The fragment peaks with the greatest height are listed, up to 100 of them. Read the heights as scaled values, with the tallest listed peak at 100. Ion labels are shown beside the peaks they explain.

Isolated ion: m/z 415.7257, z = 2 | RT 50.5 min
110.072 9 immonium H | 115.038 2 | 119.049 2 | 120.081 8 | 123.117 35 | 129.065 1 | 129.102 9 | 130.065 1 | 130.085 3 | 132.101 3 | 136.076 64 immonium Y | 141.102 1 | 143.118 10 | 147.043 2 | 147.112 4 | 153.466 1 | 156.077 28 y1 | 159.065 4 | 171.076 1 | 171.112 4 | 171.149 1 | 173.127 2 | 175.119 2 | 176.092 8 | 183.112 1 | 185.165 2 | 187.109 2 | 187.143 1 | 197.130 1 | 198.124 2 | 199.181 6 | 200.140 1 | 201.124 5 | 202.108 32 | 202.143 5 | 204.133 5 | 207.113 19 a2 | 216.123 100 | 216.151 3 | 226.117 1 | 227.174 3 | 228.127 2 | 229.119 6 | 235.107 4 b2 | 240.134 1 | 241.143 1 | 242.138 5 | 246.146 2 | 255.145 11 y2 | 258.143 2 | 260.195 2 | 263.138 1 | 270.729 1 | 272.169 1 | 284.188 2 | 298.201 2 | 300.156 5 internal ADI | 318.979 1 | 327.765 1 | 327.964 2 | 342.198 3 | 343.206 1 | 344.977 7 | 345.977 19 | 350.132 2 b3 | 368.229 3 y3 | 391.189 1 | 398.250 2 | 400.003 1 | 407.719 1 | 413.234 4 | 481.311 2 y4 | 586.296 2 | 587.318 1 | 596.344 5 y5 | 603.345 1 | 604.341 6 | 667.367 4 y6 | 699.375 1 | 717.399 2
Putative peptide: YADIIVH
Probability: 0.90
Mods: none
Chemical formula: C39H59N9O11
Calculated monoisotopic mass: 829.4334 Da
Mass error: +4.1 ppm
Matched intensity: 30%
Protein's organism: Danio rerio
Precursor neutral mass: 829.437 Da
Order taken from the database: none

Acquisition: Derived from Danio rerio. Conditions of this sample: material: gut; genotype: wild type. Protein cleavage by trypsin. Measured on Orbitrap Exploris 480 (HCD).